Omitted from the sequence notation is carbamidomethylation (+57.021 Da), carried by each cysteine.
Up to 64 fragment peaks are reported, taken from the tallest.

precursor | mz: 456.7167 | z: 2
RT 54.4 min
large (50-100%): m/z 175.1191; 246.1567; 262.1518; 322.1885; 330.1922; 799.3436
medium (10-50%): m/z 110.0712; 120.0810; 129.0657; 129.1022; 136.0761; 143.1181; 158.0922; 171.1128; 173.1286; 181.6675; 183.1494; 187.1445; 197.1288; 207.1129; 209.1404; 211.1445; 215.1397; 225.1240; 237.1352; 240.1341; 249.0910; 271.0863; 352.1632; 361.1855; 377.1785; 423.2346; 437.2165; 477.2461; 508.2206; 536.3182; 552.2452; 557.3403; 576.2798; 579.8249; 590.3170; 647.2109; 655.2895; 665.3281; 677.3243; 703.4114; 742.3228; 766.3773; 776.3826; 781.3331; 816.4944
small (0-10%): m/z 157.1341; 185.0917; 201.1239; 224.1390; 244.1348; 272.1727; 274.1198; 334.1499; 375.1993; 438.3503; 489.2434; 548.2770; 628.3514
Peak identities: y(7) 799.3436, y(2) 262.1518, y(1) 175.1191, y(6) 742.3228, y(4) 508.2206, Imm-F 120.0810, y(5) 655.2895, y(3) 377.1785, b(2) 171.1128, a(2) 143.1181, y(7)-H2O 781.3331, y(1)-NH3 158.0922, b(3)-H2O 240.1341
Proposed sequence: LGSFMDSR
How sure: 0.99
Chemical formula: C38H61N11O13S | Precursor mass error: +1.9 ppm | Intensity explained: 32% | Backbone bonds with an ion: 7 of 7 | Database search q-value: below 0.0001 | Measured neutral mass: 911.419 Da | Stretches of unproven order: none
Likely also present: ELDVHVTSQDAR (3+), giving y(2) 246.1567, y(3) 361.1855, y(4) 489.2434, y(5) 576.2798, y(6) 677.3243

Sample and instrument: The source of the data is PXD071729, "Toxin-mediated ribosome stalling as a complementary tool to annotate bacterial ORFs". Species: Mycobacterium tuberculosis H37Rv. The protease here was trypsin. Note that the instrument was Orbitrap Eclipse.